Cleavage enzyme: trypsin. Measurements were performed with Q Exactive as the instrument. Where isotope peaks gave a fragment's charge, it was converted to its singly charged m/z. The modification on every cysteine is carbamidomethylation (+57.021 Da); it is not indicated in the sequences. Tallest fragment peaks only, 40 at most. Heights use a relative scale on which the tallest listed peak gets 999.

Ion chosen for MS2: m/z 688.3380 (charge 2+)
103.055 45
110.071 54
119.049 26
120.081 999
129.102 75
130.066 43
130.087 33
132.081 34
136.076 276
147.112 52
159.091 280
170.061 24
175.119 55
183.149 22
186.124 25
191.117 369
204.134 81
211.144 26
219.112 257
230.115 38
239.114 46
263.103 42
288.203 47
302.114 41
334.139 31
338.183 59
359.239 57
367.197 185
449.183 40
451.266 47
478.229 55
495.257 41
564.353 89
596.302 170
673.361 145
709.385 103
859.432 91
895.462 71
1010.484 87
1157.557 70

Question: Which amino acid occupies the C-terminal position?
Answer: Lysine, i.e. K.

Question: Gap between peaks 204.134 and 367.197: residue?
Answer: Here the gap is 163.063, a match for tyrosine (Y) with its residue mass of 163.063.

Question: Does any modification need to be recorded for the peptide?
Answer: None.

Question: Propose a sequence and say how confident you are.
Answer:
#1 FAFDWLTQYGK: 99%

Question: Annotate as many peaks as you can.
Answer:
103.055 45 ?
110.071 54 ?
119.049 26 ?
120.081 999 F immonium
129.102 75 y1-H2O
130.066 43 ?
130.087 33 y1-NH3
132.081 34 ?
136.076 276 Y immonium
147.112 52 y1
159.091 280 W immonium
170.061 24 ?
175.119 55 ?
183.149 22 ?
186.124 25 y2-H2O
191.117 369 a2
204.134 81 y2
211.144 26 ?
219.112 257 b2
230.115 38 internal TQ
239.114 46 ?
263.103 42 internal FD
288.203 47 ?
302.114 41 internal DW
334.139 31 internal AFD
338.183 59 a3
359.239 57 ?
367.197 185 y3
449.183 40 internal FDW
451.266 47 ?
478.229 55 y4-NH3
495.257 41 y4
564.353 89 ?
596.302 170 y5
673.361 145 ?
709.385 103 y6
859.432 91 ?
895.462 71 y7
1010.484 87 y8
1157.557 70 y9

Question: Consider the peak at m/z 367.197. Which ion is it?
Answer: m/z 367.197 is y3: the last 3 residues (YGK), charge 1+.

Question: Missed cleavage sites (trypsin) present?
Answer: Count: 0.

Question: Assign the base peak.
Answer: The identity of the m/z 120.081 peak is F immonium: the immonium ion of phenylalanine.